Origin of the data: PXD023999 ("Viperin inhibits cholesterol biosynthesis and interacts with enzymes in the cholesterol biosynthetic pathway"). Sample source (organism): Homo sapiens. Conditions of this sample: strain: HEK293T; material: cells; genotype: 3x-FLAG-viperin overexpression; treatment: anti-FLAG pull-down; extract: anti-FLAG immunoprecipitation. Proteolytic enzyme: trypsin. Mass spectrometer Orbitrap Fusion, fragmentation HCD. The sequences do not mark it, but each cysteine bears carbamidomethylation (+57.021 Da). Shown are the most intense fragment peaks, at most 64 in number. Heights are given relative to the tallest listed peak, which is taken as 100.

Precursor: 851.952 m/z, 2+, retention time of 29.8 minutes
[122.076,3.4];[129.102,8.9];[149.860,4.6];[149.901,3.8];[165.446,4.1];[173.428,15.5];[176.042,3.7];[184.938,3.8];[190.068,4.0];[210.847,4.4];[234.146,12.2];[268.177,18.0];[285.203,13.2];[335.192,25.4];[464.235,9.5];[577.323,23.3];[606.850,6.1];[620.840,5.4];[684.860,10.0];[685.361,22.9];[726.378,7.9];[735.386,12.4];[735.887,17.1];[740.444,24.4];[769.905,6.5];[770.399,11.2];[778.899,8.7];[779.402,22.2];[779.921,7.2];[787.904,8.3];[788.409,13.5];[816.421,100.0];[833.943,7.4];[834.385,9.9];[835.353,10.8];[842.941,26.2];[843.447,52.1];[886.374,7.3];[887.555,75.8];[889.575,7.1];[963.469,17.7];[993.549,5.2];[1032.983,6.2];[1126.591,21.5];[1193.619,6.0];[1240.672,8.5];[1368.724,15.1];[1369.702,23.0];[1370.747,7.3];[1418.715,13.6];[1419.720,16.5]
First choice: KRPETKPSSDLETSK
Confidence: 0.99
Could also be: n/a
Chemical formula: C71H123N21O27 | Matched intensity: 54% | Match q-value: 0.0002 | Protein: Protein FAM114A2 (FAM114A2, Q9NRY5) | Position in protein: 51-65 | Organism: Homo sapiens | Order not shown by the fragments: P3-K6, P7-D10
Peak assignments: parent-NH3++ = 843.447 | parent-H2O++ = 842.941 | y3 = 335.192 | b6 = 740.444 | y5 = 577.323 | y14-NH3++ = 779.402 | b10 = 1126.591 | b2-NH3 = 268.177 | y9 = 963.469 | b13++ 13C = 735.887 | y13 13C = 1419.720 | b12 = 1368.724 | y13 = 1418.715 | y14++ 13C = 788.409 | b2 = 285.203 | b13++ = 735.386 | y2 = 234.146 | b14-NH3++ = 770.399 | b12++ = 684.860 | y4 = 464.235 | y1-H2O = 129.102 | b14++ = 778.899 | y14++ = 787.904 | b13-H2O++ = 726.378 | b14-H2O++ = 769.905 | b9-H2O = 993.549